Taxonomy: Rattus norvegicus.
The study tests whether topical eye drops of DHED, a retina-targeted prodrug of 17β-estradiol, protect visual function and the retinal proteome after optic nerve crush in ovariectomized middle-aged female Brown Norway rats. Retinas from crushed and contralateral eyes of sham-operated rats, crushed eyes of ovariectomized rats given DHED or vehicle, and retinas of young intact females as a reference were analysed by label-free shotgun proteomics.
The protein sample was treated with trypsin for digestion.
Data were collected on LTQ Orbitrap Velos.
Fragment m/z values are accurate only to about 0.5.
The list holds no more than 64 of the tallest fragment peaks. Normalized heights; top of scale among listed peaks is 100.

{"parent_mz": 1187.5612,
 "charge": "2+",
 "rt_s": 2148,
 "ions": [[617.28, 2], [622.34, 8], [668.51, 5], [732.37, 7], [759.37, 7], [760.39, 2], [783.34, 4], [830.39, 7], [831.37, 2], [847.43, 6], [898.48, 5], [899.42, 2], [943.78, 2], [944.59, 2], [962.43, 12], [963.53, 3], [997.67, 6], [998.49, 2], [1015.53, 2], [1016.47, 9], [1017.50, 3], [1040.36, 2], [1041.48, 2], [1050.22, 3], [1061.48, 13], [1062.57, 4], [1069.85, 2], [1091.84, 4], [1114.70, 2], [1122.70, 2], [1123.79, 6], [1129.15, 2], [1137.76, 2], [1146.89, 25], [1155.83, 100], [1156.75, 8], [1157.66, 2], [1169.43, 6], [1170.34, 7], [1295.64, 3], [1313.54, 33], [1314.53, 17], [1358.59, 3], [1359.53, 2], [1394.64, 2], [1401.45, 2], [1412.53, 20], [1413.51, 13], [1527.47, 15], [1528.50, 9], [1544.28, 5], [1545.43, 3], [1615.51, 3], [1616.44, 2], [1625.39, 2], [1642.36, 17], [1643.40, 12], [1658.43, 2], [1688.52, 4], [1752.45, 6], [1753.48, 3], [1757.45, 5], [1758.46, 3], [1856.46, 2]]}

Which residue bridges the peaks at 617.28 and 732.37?
The match is aspartate (D): gap 115.09, residue mass 115.03.

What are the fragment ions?
622.34: y5, 759.37: y6 +H, 1016.47: y8 +WA, 1313.54: y11 +PSL, 1412.53: y12 +V, 1050.22: y18^2, 617.28: b5, 732.37: b6 +D, 847.43: b7 +D, 962.43: b8 +D, 1061.48: b9 +V, 1358.59: b12 +PSL, 1295.64: y11-18, 1394.64: y12-18, 760.39: y6+i, 963.53: b8+i, 1017.50: y8+i, 1062.57: b9+i, 1314.53: y11+i, 1359.53: b12+i, 1413.51: y12+i

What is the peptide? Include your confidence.
1. KM(ox)EIVDDDVPSLWAHGFQDR | near certain, 99%